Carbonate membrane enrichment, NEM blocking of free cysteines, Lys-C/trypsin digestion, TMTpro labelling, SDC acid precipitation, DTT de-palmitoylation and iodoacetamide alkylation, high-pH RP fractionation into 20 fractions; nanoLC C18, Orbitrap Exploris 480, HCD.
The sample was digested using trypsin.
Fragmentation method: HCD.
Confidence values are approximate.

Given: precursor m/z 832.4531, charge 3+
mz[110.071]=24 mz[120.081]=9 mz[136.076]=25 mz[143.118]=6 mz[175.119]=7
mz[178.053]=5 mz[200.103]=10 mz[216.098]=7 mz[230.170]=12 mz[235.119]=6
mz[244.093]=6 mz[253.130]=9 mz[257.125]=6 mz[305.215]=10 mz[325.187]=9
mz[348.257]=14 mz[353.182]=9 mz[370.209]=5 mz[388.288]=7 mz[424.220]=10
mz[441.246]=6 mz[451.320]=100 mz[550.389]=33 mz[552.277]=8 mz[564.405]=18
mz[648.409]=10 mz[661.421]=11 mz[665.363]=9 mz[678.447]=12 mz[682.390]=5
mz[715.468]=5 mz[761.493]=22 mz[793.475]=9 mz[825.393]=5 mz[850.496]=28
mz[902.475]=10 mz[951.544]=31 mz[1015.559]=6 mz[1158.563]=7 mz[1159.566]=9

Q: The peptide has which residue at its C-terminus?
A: Lysine (K)

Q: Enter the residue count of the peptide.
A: The peptide is 22 residues long.

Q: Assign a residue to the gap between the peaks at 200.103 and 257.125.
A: Delta = 57.022; match: glycine (G) (residue mass 57.021).

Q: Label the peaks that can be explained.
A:
mz,ion
136.076,immonium Y
200.103,b(2)
216.098,int TN
244.093,int DQ
257.125,b(3)
305.215,whole tag
353.182,b(4)-NH3
370.209,b(4)
424.220,b(5)-NH3
441.246,b(5)
451.320,y(1)
550.389,y(2)
552.277,b(6)-NH3
661.421,y(3)-NH3
665.363,b(7)-NH3
678.447,y(3)
682.390,b(7)
793.475,y(4)
850.496,y(5)
902.475,b(9)
951.544,y(6)
1015.559,b(10)

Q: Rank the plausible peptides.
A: QAGIAQLYGIAGSTNVTGDQVK(+304.21)
Match confidence: confident

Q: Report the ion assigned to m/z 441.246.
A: The m/z 441.246 peak is b(5), meaning the first 5 residues (QAGIA), charge 1+.

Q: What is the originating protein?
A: Fructose-1,6-bisphosphatase 1 (Fbp1, Q9QXD6, Mus musculus), residues 51 to 72.